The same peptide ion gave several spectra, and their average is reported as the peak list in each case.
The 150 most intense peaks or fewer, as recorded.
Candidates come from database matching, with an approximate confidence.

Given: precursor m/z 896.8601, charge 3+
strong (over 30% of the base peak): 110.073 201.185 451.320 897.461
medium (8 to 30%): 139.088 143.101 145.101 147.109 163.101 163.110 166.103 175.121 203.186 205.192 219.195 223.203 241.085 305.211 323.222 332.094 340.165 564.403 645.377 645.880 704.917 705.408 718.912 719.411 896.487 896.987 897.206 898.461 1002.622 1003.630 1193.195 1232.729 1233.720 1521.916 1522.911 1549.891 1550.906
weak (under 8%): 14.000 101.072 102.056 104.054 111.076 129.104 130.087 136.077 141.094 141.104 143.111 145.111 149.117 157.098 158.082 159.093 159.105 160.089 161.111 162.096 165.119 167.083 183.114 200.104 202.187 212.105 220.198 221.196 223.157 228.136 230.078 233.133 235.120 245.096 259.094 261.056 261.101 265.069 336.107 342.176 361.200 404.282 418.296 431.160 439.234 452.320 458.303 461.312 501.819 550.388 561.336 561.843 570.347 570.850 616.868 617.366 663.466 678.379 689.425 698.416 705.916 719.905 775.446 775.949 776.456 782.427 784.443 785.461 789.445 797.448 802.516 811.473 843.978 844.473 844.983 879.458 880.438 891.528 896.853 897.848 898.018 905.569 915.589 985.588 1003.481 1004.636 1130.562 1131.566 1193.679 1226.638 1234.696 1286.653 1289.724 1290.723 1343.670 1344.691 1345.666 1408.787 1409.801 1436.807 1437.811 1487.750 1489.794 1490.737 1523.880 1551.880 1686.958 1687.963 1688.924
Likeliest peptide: (itraq8)-RVELITTDGFLHPNQVLK(itraq8)
Reliability: 0.99
Mods: an iTRAQ 8-plex tag on the N-terminus and an iTRAQ 8-plex tag on K18
Molecular formula: C108[13C]14H202N32[15N]2O33
Explained intensity: 41%
Source protein: Pantothenate kinase (coaA, P0A6I3)
Species: Escherichia coli
Order not fixed by the main ion series: V2-E3, T6-D8, N14-Q15
Identified fragments: {"451.32": "y1+", "564.40": "y2+", "663.47": "y3+", "905.57": "y5+", "1002.62": "y6+", "501.82": "y6++", "570.35": "y7++", "461.31": "b1+", "689.43": "b3+", "802.52": "b4+", "915.59": "b5+", "458.30": "b5++", "1232.73": "b8+", "616.87": "b8++", "1289.72": "b9+", "645.38": "b9++", "1436.81": "b10+", "718.91": "b10++", "1549.89": "b11+", "775.45": "b11++", "1686.96": "b12+", "843.98": "b12++", "985.59": "y6-NH3+", "785.46": "b4-NH3+", "1521.92": "a11+", "896.85": "prec+++", "340.17": "internal PNQ", "342.18": "internal NQV", "439.23": "internal PNQV", "101.07": "Q immonium", "102.06": "E immonium", "110.07": "H immonium", "305.21": "whole tag", "111.08": "H immonium iso1", "452.32": "y1+ iso1", "570.85": "y7++ iso1", "617.37": "b8++ iso1", "645.88": "b9++ iso1", "719.41": "b10++ iso1", "719.91": "b10++ iso2", "775.95": "b11++ iso1", "776.46": "b11++ iso2", "844.47": "b12++ iso1", "844.98": "b12++ iso2", "1003.63": "y6+ iso1", "1004.64": "y6+ iso2", "1233.72": "b8+ iso1", "1290.72": "b9+ iso1", "1437.81": "b10+ iso1", "1522.91": "a11+ iso1", "1550.91": "b11+ iso1", "1687.96": "b12+ iso1"}

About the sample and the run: Organism of origin: Escherichia coli. The peptide ions were fragmented by HCD.